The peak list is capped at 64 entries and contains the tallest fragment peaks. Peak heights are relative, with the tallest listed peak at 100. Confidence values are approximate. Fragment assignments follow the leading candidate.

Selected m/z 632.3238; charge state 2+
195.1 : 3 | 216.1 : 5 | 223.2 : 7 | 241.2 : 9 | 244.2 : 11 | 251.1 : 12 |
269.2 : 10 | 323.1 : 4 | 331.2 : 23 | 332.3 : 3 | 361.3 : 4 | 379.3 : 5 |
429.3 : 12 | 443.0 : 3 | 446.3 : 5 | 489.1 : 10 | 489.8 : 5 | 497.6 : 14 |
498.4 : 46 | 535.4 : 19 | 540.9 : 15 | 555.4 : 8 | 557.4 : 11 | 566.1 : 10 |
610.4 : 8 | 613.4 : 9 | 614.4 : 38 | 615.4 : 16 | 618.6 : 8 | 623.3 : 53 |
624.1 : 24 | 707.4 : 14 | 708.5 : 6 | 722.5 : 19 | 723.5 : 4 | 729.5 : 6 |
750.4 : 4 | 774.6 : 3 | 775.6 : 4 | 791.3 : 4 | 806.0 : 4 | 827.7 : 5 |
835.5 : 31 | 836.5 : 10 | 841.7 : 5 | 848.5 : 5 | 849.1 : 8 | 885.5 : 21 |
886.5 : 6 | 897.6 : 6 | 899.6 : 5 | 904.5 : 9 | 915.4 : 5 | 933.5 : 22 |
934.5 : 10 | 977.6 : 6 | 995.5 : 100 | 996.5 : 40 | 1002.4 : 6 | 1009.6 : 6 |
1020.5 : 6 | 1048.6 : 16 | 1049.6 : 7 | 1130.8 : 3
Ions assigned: 244.2 (y2 +PK), 331.2 (y3 +S), 535.4 (y5 +GF), 707.4 (y7 +AT), 835.5 (y8 +Q), 995.5 (y9 +C[Carbamidomethyl]), 498.4 (y9^2), 269.2 (b2 +[Acetyl]-LI), 429.3 (b3 +C[Carbamidomethyl]), 557.4 (b4 +Q), 729.5 (b6 +AT), 933.5 (b8 +GF), 1020.5 (b9 +S), 977.6 (y9-H2O), 251.1 (b2-H2O), 915.4 (b8-H2O), 1002.4 (b9-H2O), 241.2 (a2), 623.3 (precursor-H2O^2), 708.5 (y7 13C), 836.5 (y8 13C), 934.5 (b8 13C), 996.5 (y9 13C)
Hits:
  [Acetyl]-LIC[Carbamidomethyl]QATGFSPK (80%)
Observed mass: 1262.633 Da

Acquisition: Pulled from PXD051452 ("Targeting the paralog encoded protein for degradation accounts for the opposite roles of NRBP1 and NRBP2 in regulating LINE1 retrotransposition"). The biological source of the sample is Homo sapiens. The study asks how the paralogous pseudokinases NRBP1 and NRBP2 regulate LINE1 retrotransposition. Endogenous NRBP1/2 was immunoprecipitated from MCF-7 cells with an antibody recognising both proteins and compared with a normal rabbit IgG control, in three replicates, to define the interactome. Experimental condition: strain: MCF-7; material: cells; extract: immunoprecipitate, in-gel trypsin digest. The digesting enzyme was trypsin. MS2 resolution: low (0.5 m/z tolerance).